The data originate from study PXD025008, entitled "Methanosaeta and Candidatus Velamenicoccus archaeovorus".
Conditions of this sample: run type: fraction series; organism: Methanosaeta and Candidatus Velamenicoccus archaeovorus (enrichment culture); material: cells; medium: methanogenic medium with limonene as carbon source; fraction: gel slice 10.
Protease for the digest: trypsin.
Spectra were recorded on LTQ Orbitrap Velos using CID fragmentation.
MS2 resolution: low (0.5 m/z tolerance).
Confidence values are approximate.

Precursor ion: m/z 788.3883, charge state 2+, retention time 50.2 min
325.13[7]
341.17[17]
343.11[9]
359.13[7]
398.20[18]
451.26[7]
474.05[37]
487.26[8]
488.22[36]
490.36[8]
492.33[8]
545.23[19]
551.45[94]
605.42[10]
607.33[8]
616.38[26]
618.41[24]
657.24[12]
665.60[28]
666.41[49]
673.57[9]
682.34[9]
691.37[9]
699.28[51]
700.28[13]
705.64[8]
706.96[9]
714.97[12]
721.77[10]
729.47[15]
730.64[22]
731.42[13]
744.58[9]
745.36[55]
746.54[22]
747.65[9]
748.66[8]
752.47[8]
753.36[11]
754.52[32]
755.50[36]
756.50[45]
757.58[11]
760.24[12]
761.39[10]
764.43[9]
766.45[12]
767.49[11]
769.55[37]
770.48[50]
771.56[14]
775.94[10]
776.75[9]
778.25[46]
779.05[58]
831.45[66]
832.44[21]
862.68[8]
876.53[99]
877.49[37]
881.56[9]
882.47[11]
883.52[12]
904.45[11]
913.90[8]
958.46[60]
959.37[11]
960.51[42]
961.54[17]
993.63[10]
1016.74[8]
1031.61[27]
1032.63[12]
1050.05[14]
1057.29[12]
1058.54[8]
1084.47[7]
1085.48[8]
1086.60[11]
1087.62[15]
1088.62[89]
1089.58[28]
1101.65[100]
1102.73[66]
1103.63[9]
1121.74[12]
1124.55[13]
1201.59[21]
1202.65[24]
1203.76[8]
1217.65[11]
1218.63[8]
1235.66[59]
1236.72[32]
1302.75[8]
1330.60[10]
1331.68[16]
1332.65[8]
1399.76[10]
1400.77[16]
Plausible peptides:
1) DPGAFGAEPM(+15.99)IVEVK (near certain)
Modified residues: oxidation on M10
Molecular formula: C70H110N16O23S
Calculated mass: 1574.7650 Da
Mass error: -1.9 ppm
Explained intensity: 30%
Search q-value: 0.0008
Order taken from the database: D1-P2, G3-A4, P9-V12, V14-K15
Explained peaks: 341.17 [b4]; 488.22 [b5]; 545.23 [b6]; 616.38 [b7]; 618.41 [y11++]; 682.34 [y13++]; 745.36 [b8]; 746.54 [b8 isotope]; 831.45 [y7]; 832.44 [y7 isotope]; 960.51 [y8]; 961.54 [y8 isotope]; 1031.61 [y9]; 1032.63 [y9 isotope]; 1084.47 [b11-H2O]; 1085.48 [b11-NH3]; 1088.62 [y10]; 1089.58 [y10 isotope]; 1201.59 [b12]; 1217.65 [y11-H2O]; 1235.66 [y11]; 1236.72 [y11 isotope]; 1302.75 [a13]; 1330.60 [b13]